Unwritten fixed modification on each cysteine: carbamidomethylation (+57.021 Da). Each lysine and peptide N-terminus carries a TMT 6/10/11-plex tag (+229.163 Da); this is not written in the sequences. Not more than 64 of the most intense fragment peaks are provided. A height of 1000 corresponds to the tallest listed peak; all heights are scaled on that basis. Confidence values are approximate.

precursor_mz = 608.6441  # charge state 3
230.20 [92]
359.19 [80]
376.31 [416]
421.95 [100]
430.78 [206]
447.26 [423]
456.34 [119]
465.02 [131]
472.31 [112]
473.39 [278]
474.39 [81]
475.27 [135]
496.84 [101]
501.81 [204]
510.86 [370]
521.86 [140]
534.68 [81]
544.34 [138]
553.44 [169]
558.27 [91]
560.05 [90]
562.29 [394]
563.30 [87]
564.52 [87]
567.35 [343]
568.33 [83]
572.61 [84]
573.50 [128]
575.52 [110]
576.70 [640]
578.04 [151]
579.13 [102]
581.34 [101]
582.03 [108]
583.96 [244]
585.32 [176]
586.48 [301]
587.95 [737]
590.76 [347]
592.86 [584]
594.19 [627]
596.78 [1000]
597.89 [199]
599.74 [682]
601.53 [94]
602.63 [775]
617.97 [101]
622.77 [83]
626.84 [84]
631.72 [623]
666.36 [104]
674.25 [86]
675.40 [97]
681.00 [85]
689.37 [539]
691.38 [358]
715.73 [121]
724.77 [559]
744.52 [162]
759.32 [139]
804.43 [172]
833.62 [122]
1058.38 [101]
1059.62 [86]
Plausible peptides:
#1 MNHFTCLEDAK (confidence 99%)
Calculated monoisotopic mass: 1822.9112 Da; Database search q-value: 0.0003; Protein match: Protein mono-ADP-ribosyltransferase PARP3 (Parp3, Q3ULW8); Measured neutral mass: 1822.910 Da; Order not shown by the fragments: M1-N2, H3-F4
Peak labels:
parent-H2O^3 602.63
b8^2 631.72
b10^2 724.77
b9^2 689.37
y2 447.26
y1 376.31
y3 562.29
b6^2 510.86
y4 691.38
b7^2 567.35
b5^2 430.78
b6-H2O^2 501.81
y5 804.43
b4 759.32
y3-H2O 544.34
b2 475.27
y9^2 675.40
b7-H2O^2 558.27
y3 isotope 563.30
b8-H2O^2 622.77
y1-NH3 359.19

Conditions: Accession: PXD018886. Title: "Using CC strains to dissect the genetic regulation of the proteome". Organism(s): Mus musculus. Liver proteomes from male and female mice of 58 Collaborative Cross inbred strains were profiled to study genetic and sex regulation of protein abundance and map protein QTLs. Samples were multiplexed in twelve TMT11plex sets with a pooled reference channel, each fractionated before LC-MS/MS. Sample conditions: material: liver; strain: Collaborative Cross inbred strains (mixed); mixed: 10 Collaborative Cross mice of both sexes plus pooled reference channel. Enzyme used for proteolysis: trypsin. These are CID spectra acquired on Orbitrap Fusion Lumos. Fragments were measured at unit resolution, so match them within 0.5 m/z.